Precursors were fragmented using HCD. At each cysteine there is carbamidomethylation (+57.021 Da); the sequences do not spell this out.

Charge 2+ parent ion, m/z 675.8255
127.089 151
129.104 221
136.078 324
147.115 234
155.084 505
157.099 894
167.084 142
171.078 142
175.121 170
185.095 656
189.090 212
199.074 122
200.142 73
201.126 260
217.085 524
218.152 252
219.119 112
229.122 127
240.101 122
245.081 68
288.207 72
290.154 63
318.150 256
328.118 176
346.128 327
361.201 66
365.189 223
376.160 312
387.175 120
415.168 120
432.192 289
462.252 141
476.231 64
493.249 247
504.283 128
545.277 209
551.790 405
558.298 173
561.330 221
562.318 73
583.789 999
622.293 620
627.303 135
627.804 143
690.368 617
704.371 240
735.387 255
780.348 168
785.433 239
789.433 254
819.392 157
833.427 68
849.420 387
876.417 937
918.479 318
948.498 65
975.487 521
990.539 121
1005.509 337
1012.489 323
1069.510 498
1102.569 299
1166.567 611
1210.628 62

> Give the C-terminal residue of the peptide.
Lysine, symbol K.

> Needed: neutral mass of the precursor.
Multiplying (m/z − 1.00728) by 2 gives a neutral mass of 1349.636 Da.

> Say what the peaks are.
147.115 = y1, 218.152 = y2, 365.189 = y3, 493.249 = y4, 622.293 = y5, 849.420 = y7, 1012.489 = y8, 1069.510 = y9, 1166.567 = y10, 583.789 = y10 2+, 627.303 = y11 2+, 185.095 = b2, 129.104 = y1-H2O, 200.142 = y2-H2O, 201.126 = y2-NH3, 558.298 = y5-CH4SO, 1005.509 = y9-CH4SO, 1102.569 = y10-CH4SO, 551.790 = y10-CH4SO 2+, 167.084 = b2-H2O, 157.099 = a2, 318.150 = internal PGY, 432.192 = internal PGYN, 545.277 = internal PGYNI, 136.078 = Y immonium, 627.804 = y11 2+ iso1

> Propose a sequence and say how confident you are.
PSPGYNIEQM[Oxidation]AK
Probability: 99%

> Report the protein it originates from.
tRNA N6-adenosine threonylcarbamoyltransferase (OSGEP, Q9NPF4), residues 174 to 185.

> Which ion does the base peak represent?
The m/z 583.789 peak is y10 2+, meaning the last 10 residues (PGYNIEQMAK), charge 2+.